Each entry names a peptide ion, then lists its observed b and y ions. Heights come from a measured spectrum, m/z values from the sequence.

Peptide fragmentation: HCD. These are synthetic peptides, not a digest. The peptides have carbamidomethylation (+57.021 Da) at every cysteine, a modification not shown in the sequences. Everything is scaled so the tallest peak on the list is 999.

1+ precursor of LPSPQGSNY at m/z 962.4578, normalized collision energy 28
211.144	40	b2
296.124	10	y2
298.176	30	b3
395.229	20	b4
523.287	120	b5
568.236	30	y5
580.309	70	b6
665.289	999	y6
667.341	80	b7
752.321	200	y7
781.384	110	b8
849.374	240	y8

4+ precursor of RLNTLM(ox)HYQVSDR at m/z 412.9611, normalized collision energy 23
175.119	70	y1
189.093	30	y3²⁺
238.627	20	y4²⁺
270.192	90	b2
290.146	60	y2
377.178	420	y3
384.188	20	y6²⁺
384.235	170	b3
422.536	30	y10³⁺
441.734	20	b7²⁺
452.717	50	y7²⁺
476.246	150	y4
485.283	490	b4
523.266	60	b8²⁺
526.235	999	y8²⁺
582.777	170	y9²⁺
587.295	180	b9²⁺
604.305	50	y5
633.301	40	y10²⁺
767.368	100	y6
904.427	20	y7

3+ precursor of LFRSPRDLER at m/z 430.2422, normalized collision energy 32
175.119	999	y1
261.160	182	b2
379.227	182	b6²⁺
393.217	182	y6²⁺
417.246	454	y3
436.733	818	y7²⁺
493.283	91	b8²⁺
514.783	91	y8²⁺
532.273	363	y4
557.804	545	b9²⁺

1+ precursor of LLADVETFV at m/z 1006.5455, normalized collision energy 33
227.175	899	b2
265.155	240	y2
298.213	240	b3
366.202	50	y3
413.239	999	b4
495.245	30	y4
512.308	200	b5
641.350	120	b6
742.398	80	b7
889.467	20	b8

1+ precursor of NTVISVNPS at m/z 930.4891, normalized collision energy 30
203.103	390	y2
216.098	480	b2
315.166	999	b3
317.146	250	y3
416.214	20	y4
428.250	380	b4
503.246	30	y5
515.282	140	b5
614.351	40	b6
616.330	30	y6
728.394	30	b7

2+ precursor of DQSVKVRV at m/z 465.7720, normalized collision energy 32
118.086	70	y1
244.093	460	b2
251.179	20	y4²⁺
274.187	100	y2
331.125	120	b3
344.229	270	y6²⁺
373.256	190	y3
407.233	140	b7²⁺
408.259	410	y7²⁺
501.351	470	y4
600.419	270	y5
657.357	40	b6
687.451	999	y6

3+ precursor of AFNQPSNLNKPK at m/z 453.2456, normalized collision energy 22
219.113	240	b2
244.166	70	y2
333.156	50	b3
372.261	10	y3
449.261	500	y8²⁺
461.214	50	b4
486.303	50	y4
513.291	50	y9²⁺
570.312	999	y10²⁺
599.388	30	y5
643.846	230	y11²⁺
713.430	50	y6
800.462	20	y7
897.515	310	y8

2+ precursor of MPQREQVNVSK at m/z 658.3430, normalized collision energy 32
147.113	380	y1
229.101	30	b2
234.145	999	y2
333.213	200	y3
357.159	30	b3
385.684	100	b6²⁺
435.219	190	b7²⁺
447.256	210	y4
492.240	769	b8²⁺
513.260	80	b4
541.774	200	b9²⁺
544.296	40	y9²⁺
546.325	80	y5
585.290	70	b10²⁺
592.823	490	y10²⁺
642.303	100	b5
674.383	20	y6
770.361	220	b6
803.426	40	y7
869.430	420	b7
959.527	60	y8
983.473	779	b8
1082.541	509	b9
1169.573	270	b10
1184.638	100	y10

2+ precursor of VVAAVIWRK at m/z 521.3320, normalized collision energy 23
147.113	60	y1
199.144	450	b2
270.181	170	b3
303.214	30	y2
341.218	250	b4
386.745	70	y6²⁺
422.264	739	y7²⁺
440.287	140	b5
448.279	30	b8²⁺
471.798	230	y8²⁺
489.293	170	y3
553.371	40	b6
602.377	370	y4
701.446	290	y5
772.483	250	y6
843.520	999	y7
895.551	50	b8
942.588	30	y8